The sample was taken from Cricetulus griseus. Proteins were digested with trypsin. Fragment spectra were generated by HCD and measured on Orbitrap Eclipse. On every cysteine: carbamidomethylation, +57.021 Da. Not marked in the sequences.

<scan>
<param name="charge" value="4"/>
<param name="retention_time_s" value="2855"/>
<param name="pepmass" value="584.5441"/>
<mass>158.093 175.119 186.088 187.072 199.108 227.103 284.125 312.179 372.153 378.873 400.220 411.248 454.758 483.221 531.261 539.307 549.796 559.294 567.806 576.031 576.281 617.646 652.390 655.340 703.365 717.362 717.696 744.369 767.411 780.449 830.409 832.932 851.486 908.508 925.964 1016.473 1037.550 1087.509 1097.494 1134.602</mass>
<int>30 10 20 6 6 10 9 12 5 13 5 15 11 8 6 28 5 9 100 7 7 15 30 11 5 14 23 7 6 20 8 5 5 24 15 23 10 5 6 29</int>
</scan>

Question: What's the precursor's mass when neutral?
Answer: It is 2334.147 Da, since (m/z − 1.00728) × 4 gives that value.

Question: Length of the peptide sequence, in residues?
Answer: 22 residues in total.

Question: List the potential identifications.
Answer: NAGEIGEMKDGVPEGAQLQVHR (99%)

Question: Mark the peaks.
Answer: 175.119: y1, 312.179: y2, 411.248: y3, 539.307: y4, 652.390: y5, 780.449: y6, 851.486: y7, 908.508: y8, 454.758: y8(2+), 1037.550: y9, 1134.602: y10, 567.806: y10(2+), 378.873: y10(3+), 703.365: y13(2+), 767.411: y14(2+), 832.932: y15(2+), 925.964: y17(2+), 617.646: y17(3+), 655.340: y18(3+), 717.362: y20(3+), 186.088: b2, 372.153: b4, 559.294: y10-17(2+), 158.093: a2, 187.072: GE internal, 199.108: PE-28 internal, 227.103: PE internal, 284.125: PEG internal, 400.220: KDGV internal, 483.221: PEGAQ internal, 717.696: y20(3+) isotope

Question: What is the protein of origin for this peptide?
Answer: Y box protein 3 (A0A8C2MGZ1), residues 183 to 204.